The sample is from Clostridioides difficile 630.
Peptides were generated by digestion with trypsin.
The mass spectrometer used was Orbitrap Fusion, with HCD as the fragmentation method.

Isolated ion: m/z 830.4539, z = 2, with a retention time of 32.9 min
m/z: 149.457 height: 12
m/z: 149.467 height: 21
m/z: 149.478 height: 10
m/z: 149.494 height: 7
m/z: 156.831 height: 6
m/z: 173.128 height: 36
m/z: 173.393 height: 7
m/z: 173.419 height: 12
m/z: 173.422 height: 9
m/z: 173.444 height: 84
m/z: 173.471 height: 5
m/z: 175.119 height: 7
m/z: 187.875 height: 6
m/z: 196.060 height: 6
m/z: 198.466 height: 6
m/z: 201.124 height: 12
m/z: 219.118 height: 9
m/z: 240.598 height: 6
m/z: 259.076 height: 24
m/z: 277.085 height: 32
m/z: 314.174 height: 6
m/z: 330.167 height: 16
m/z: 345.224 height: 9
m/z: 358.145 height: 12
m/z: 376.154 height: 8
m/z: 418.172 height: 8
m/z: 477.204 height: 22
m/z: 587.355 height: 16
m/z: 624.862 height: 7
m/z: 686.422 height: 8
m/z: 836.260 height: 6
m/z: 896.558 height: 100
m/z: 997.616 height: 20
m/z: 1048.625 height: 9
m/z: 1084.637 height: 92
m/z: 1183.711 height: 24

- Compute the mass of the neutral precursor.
  1658.893 Da, found by subtracting 1.00728 from the m/z and multiplying the difference by 2.

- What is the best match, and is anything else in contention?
  SIEM(+15.99)VSTPIVLEAVR
Conf.: firm, 99%
Alternative assignments: none in contention

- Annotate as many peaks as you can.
  173.128 a2, 175.119 y1, 201.124 b2, 259.076 int EM(+15.99)-H2O, 277.085 int EM(+15.99), 314.174 int LEA, 330.167 b3, 345.224 y3, 358.145 int EM(+15.99)V-H2O, 376.154 int EM(+15.99)V, 477.204 b4, 587.355 y5, 686.422 y6, 896.558 y8, 997.616 y9, 1084.637 y10, 1183.711 y11

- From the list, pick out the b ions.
  b2, b3 and b4.

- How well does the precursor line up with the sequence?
  The theoretical m/z is 830.4529, which gives an error of +1.2 ppm.

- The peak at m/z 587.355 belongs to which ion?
  The signal at m/z 587.355 corresponds to y5, namely the last 5 residues (LEAVR), charge 1+.